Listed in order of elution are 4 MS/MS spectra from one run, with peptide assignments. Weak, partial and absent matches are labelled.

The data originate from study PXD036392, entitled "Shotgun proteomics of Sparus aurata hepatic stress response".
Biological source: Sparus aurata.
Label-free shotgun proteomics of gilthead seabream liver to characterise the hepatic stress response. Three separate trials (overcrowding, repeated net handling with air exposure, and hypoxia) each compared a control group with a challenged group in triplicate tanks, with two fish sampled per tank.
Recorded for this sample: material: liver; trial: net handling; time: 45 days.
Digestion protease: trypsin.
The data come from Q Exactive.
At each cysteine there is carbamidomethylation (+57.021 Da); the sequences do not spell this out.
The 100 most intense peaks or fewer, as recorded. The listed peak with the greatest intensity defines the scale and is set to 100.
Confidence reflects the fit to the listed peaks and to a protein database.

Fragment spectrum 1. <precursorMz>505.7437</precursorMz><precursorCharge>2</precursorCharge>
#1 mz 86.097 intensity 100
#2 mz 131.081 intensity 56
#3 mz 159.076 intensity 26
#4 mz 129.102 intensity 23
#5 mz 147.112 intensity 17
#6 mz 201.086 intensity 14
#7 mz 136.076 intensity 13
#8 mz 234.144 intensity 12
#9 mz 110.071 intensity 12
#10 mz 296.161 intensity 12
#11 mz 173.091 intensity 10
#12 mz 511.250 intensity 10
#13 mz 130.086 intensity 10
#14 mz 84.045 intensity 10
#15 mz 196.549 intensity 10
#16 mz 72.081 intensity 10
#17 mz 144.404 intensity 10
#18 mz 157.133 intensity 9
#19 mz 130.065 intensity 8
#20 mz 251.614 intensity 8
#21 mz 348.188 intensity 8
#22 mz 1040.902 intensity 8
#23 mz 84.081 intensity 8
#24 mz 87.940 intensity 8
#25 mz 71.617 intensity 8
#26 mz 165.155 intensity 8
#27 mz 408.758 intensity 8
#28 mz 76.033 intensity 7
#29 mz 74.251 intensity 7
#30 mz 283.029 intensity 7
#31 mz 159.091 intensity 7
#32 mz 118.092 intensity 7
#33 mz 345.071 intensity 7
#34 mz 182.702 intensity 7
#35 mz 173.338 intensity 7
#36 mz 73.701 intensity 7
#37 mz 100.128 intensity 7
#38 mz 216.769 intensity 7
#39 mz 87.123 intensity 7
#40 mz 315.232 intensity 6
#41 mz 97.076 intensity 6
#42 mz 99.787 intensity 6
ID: unassigned

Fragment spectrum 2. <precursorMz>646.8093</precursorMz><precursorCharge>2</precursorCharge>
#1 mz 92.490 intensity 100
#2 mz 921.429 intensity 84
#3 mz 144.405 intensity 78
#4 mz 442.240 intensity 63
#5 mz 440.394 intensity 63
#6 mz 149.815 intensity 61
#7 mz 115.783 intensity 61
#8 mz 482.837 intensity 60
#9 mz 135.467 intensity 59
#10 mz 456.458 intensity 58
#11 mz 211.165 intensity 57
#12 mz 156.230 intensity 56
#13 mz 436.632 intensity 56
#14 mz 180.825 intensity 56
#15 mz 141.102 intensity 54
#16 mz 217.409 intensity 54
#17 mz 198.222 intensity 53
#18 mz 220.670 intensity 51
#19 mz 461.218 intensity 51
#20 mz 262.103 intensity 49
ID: no confident match

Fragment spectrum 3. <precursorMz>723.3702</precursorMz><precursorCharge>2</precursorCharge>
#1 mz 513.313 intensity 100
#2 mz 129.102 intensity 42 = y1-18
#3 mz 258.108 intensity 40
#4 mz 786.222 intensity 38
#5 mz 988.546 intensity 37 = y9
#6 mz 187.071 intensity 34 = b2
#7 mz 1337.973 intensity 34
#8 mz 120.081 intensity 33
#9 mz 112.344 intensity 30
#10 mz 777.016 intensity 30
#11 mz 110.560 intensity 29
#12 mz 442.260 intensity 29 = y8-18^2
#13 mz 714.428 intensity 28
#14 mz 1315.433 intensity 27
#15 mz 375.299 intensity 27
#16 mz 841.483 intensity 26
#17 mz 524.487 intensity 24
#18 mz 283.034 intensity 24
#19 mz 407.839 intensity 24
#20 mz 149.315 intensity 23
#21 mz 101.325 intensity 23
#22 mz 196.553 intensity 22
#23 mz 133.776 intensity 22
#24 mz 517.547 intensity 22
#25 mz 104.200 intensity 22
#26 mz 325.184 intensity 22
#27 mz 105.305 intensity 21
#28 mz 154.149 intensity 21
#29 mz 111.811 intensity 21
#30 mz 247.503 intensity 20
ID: GERDSQNQAVLTK (confidence 60%)

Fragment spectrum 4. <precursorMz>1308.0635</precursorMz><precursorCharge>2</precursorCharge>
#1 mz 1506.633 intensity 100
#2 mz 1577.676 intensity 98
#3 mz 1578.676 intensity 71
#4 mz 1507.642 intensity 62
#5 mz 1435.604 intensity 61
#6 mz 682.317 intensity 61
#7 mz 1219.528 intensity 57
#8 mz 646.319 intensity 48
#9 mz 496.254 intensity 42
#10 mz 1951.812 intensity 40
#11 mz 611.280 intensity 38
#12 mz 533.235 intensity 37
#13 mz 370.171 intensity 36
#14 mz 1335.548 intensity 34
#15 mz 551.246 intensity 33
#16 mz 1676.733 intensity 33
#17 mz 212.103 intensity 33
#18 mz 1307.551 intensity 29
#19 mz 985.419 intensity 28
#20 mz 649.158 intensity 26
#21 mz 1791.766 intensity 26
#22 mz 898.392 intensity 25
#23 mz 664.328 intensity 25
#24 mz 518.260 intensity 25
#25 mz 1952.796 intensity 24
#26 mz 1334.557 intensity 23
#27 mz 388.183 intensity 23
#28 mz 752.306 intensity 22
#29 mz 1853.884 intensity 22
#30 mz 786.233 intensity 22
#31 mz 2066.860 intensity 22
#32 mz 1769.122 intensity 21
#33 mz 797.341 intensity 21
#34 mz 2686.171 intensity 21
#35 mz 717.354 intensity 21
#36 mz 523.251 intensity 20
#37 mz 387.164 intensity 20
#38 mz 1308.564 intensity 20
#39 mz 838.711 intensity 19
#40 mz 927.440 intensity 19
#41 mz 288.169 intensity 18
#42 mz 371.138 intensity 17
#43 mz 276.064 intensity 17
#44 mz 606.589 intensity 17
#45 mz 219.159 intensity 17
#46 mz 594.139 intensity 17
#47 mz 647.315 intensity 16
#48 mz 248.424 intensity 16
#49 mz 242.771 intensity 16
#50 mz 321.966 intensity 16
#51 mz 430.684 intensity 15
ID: no confident match